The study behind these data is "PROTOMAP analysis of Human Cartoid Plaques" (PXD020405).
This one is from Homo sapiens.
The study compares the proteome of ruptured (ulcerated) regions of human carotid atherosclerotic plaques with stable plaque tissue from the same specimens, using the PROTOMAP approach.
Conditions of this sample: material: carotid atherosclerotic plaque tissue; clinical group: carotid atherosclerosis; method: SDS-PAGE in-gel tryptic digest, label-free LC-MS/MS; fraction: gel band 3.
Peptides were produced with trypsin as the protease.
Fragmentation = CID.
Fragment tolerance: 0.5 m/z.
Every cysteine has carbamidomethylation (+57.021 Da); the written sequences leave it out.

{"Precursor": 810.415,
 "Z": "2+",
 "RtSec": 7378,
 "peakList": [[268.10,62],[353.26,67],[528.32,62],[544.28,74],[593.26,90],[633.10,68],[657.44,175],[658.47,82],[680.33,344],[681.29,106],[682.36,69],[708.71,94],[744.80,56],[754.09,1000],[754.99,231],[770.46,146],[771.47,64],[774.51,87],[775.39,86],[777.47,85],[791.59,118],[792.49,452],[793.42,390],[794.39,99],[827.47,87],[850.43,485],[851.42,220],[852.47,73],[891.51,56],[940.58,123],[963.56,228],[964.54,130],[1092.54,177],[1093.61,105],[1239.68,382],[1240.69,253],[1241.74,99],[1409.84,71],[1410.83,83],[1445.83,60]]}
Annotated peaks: 593.26 [y5+], 680.33 [y6+], 793.42 [y7+], 850.43 [y8+], 963.56 [y9+], 1092.54 [y10+], 1239.68 [y11+], 1409.84 [y13+], 754.09 [y14++], 268.10 [b3+], 528.32 [b5+], 657.44 [b6+], 770.46 [b7+], 827.47 [b8+], 940.58 [b9+], 1445.83 [b14+], 353.26 [a4+], 658.47 [b6+ 13C], 681.29 [y6+ 13C], 771.47 [b7+ 13C], 794.39 [y7+ 13C], 851.42 [y8+ 13C], 964.54 [y9+ 13C], 1093.61 [y10+ 13C], 1240.69 [y11+ 13C]
Possible sequences:
* IPGIFELGISSQ[Deamidated]SDR	0.90
Mods: deamidation on Q12
Formula: C71H114N18O25
Calculated mass: 1618.8203 Da
Explained intensity: 74%
Backbone bonds with an ion: 11 of 14
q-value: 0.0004
Order taken from the database: S11-D14